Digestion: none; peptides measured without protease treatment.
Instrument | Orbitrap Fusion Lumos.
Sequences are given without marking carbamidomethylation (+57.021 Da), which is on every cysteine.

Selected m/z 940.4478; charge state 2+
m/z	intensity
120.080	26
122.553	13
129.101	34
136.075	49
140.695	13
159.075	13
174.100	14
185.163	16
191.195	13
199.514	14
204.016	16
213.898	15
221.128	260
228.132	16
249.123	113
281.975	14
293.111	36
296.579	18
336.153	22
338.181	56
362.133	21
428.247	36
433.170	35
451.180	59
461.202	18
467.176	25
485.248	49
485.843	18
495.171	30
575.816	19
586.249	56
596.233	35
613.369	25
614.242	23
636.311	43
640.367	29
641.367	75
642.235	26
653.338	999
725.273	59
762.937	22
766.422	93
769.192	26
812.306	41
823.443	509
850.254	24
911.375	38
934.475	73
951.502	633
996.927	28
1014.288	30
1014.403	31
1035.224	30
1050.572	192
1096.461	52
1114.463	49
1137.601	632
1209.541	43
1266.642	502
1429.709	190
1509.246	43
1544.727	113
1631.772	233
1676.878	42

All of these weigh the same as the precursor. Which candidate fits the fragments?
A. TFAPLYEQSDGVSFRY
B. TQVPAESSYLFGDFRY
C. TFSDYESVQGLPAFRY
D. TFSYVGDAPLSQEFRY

Answer C: TFSDYESVQGLPAFRY. A count of matched b and y ions gives 5 for A, 2 for B, 17 for C and 6 for D.

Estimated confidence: 0.99
Peak identities: 120.080 -> imm. F, 136.075 -> imm. Y, 221.128 -> a2+, 228.132 -> VQ internal, 249.123 -> b2+, 293.111 -> YE internal, 336.153 -> b3+, 338.181 -> y2+, 433.170 -> b4-H2O+, 451.180 -> b4+, 485.248 -> y3+, 495.171 -> SDYE internal, 586.249 -> a5+, 596.233 -> b5-H2O+, 614.242 -> b5+, 636.311 -> y5-NH3+, 653.338 -> y5+, 725.273 -> b6-H2O+, 766.422 -> y6+, 812.306 -> b7-H2O+, 823.443 -> y7+, 911.375 -> b8-H2O+, 934.475 -> y8-NH3+, 951.502 -> y8+, 1050.572 -> y9+, 1096.461 -> b10-H2O+, 1114.463 -> b10+, 1137.601 -> y10+, 1209.541 -> b11-H2O+, 1266.642 -> y11+, 1429.709 -> y12+, 1544.727 -> y13+, 1631.772 -> y14+